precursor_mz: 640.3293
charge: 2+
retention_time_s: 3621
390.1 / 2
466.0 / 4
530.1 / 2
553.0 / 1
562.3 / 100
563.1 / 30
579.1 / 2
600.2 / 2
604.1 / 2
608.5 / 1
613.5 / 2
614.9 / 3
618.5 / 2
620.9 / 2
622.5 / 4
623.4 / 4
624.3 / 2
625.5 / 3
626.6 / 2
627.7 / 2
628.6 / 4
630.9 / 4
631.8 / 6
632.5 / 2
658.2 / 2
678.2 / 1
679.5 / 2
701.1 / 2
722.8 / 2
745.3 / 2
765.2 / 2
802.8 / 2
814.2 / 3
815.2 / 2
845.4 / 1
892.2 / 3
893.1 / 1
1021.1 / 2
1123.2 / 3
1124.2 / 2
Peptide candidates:
1. GVPNFWLTAM(ox)K (confidence 90%)
Modifications: oxidation on M10
Explained intensity: 53%
Order not shown by the fragments: G1-V2, P3-F5, W6-L7, T8-K11
Fragment matches:
- 466.0: y(4)
- 562.3: y(9)^2
- 765.2: y(6)
- 814.2: b(7)
- 815.2: b(7)+i
- 1123.2: y(9)
- 1124.2: y(9)+i

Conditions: Protein cleavage by trypsin. Acquired with CID fragmentation. Fragment tolerance: 0.5 m/z.